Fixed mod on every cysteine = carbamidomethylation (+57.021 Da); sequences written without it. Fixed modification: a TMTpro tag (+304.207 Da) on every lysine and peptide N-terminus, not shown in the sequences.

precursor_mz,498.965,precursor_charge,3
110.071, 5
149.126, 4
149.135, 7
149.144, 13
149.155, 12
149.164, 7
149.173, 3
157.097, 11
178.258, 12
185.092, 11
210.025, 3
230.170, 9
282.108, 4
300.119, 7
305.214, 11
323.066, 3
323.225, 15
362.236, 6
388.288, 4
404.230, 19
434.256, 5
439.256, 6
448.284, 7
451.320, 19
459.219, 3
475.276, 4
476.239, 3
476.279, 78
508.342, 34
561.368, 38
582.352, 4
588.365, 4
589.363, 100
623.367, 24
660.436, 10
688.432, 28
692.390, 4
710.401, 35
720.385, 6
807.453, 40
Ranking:
1. GNLVPSDGK | confident
PTMs: only the fixed ones; Molecular formula: C53[13C]14H113N13[15N]4O20; Monoisotopic mass: 1493.8699 Da; Share of listed intensity explained: 79%; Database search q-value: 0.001; From protein: Titin (Ttn, A2ASS6); Position in protein: 4286-4294; Taxon: Mus musculus; Neutral mass: 1493.873 Da; Residues whose order the peaks leave open: none
Fragment annotation:
ion	m/z
y1	451.320
y2	508.342
y3	623.367
y4	710.401
y5	807.453
y5++	404.230
b1	362.236
b2	476.279
b3	589.363
b4	688.432
y4-H2O	692.390
a2	448.284
a3	561.368
a4	660.436
internal PS-CO	157.097
internal PS	185.092
internal PSD-H2O	282.108
internal PSD	300.119
cleaved tag	305.214

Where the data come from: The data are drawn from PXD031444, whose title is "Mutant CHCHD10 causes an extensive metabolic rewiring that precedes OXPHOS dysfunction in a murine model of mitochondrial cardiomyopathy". Sample species: Mus musculus. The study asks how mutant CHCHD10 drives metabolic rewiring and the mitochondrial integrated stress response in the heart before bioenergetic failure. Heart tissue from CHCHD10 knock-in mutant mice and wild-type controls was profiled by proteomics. Sample details: material: heart. Proteolytic enzyme: trypsin. Mass spectrometer Orbitrap Fusion Lumos, fragmentation HCD.